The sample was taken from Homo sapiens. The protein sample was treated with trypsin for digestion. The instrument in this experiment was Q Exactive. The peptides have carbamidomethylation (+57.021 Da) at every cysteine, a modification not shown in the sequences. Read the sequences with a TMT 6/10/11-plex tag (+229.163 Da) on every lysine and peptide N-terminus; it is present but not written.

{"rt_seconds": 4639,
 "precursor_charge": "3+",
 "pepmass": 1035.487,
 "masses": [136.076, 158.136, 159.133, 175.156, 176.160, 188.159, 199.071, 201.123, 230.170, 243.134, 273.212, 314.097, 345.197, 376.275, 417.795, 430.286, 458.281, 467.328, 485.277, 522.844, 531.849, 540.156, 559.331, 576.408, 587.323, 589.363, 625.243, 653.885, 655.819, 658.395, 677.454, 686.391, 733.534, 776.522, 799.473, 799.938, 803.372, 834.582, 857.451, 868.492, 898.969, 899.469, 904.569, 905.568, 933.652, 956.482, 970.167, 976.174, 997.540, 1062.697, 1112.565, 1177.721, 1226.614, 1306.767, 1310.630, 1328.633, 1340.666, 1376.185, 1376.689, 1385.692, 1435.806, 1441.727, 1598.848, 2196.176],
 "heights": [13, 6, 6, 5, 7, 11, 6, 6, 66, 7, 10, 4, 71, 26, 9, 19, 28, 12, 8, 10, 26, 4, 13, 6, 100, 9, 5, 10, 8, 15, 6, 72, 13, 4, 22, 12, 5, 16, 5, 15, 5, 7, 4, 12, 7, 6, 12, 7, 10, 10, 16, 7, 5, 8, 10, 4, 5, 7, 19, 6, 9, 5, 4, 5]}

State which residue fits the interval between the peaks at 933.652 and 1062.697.
The spacing of 129.045 matches glutamate (E), whose residue mass is 129.043.

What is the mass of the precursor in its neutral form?
Applying (m/z − 1.00728) × 3 yields 3103.439 Da.

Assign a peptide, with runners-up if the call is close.
DIEVLS(ph)EDT(ph)DYEEDEVTKK (very strong)

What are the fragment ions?
136.076: Y immonium | 201.123: internal VT | 230.170: intact tag | 243.134: internal IE | 345.197: b1 | 376.275: y1 | 417.795: y3++ | 430.286: a2 | 458.281: b2 | 467.328: y4++ | 522.844: y5-H2O++ | 531.849: y5++ | 559.331: a3 | 587.323: b3 | 589.363: y6++ | 653.885: y7++ | 658.395: a4 | 686.391: b4 | 733.534: y2 | 799.473: b5 | 799.938: y9++ | 834.582: y3 | 857.451: y10++ | 868.492: b6-H3PO4 | 898.969: y11-H3PO4++ | 899.469: y11-H3PO4++ isotope | 933.652: y4 | 956.482: y12-H3PO4++ | 997.540: b7-H3PO4 | 1062.697: y5 | 1112.565: b8-H3PO4 | 1177.721: y6 | 1306.767: y7 | 1435.806: y8

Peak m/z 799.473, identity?
The ion b5 gives the peak at m/z 799.473; it corresponds to the first 5 residues (DIEVL), charge 1+.

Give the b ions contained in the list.
b1, b2, b3, b4 and b5.

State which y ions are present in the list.
y1, y2, y3, y4, y5, y6, y7, y8, y9 and y10.